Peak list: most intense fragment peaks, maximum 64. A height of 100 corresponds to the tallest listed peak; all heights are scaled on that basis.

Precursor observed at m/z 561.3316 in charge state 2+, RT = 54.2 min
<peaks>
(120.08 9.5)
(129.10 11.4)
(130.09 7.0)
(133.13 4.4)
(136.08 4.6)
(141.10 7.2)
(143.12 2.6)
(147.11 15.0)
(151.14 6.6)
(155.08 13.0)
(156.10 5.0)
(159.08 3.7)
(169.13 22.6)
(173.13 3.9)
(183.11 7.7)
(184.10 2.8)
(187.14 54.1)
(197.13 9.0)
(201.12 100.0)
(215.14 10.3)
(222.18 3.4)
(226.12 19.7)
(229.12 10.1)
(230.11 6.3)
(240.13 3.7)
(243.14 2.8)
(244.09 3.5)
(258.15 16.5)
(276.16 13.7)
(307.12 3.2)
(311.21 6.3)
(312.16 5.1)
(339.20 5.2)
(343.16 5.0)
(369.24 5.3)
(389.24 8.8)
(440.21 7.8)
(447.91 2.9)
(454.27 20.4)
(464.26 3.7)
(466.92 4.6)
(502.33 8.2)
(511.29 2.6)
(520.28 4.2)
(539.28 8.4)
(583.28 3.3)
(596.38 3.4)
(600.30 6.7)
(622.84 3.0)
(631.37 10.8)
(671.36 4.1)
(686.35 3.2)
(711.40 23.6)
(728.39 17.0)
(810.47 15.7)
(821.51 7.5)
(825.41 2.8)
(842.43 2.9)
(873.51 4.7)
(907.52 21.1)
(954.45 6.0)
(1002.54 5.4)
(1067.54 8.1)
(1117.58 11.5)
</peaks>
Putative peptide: TLPVDQVFAK(+4) (prob. 99%)
Modified residues: a SILAC label on K10
Intensity explained: 33%
Backbone bonds with an ion: 6 of 9
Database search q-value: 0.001
Protein match: Receptor-type tyrosine-protein phosphatase delta (PTPRD, P23468)
Position in protein: 1013-1022
Taxon: Homo sapiens
Observed mass: 1120.649 Da
Stretches of unproven order: T1-L2, D5-V7
Fragment ions:
* 120.08 = imm F
* 133.13 = y1-H2O
* 151.14 = y1
* 187.14 = a2
* 197.13 = b2-H2O
* 215.14 = b2
* 222.18 = y2
* 312.16 = int PVD
* 343.16 = int VDQ
* 369.24 = y3
* 440.21 = int PVDQ
* 454.27 = y8^2+
* 539.28 = int PVDQV
* 686.35 = int PVDQVF
* 711.40 = y6
* 810.47 = y7
* 907.52 = y8

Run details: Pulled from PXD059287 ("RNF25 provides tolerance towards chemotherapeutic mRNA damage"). The sample was taken from Homo sapiens. Experimental condition: strain: HAP1; material: cells; dose: 5 µM; time: 4 hours; extract: diGly (ubiquitin remnant) peptide enrichment. Proteolysis: trypsin. Mass spectrometer Q Exactive Plus, fragmentation HCD.